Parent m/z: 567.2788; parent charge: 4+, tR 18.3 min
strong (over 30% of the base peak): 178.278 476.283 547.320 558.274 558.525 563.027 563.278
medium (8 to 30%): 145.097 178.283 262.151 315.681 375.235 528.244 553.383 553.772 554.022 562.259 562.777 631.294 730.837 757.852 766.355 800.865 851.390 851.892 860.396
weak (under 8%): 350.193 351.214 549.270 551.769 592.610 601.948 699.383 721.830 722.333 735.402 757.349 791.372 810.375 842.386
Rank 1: EGNTYHKIETETGASTATISR (very likely, 90%)
Mods: none | Molecular formula: C94H152N28O37 | Precursor mass error: -0.5 ppm | Intensity explained: 52% | Bonds covered: 6 of 20 | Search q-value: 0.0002 | Precursor neutral mass: 2265.086 Da | Stretches of unproven order: E1-G13, S15-T16, S20-R21
Ion assignments: 262.151 is y2, 315.681 is y6-H2O^2, 375.235 is y3, 476.283 is y4, 528.244 is b9-NH3^2, 547.320 is y5, 562.777 is precursor-H2O^4, 563.027 is precursor-NH3^4, 563.278 is precursor-NH3^4 M+1, 631.294 is b18^3, 721.830 is b13-H2O^2, 722.333 is b13-H2O^2 M+1, 730.837 is b13^2, 735.402 is y7, 757.349 is b14-H2O^2, 757.852 is b14-H2O^2 M+1, 766.355 is b14^2, 800.865 is b15-H2O^2, 851.390 is b16-H2O^2, 851.892 is b16-H2O^2 M+1, 860.396 is b16^2

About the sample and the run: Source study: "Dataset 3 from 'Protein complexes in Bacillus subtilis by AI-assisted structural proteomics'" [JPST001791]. Sample: Bacillus subtilis subsp. subtilis str. 168. Experimental condition: strain: 168; material: cells, soluble proteome; treatment: in-cell crosslinking with DSSO; extract: crosslinked peptides enriched by cation exchange and size exclusion chromatography. Proteins were subjected to digestion with trypsin. Instrument for these spectra: Orbitrap Fusion Lumos.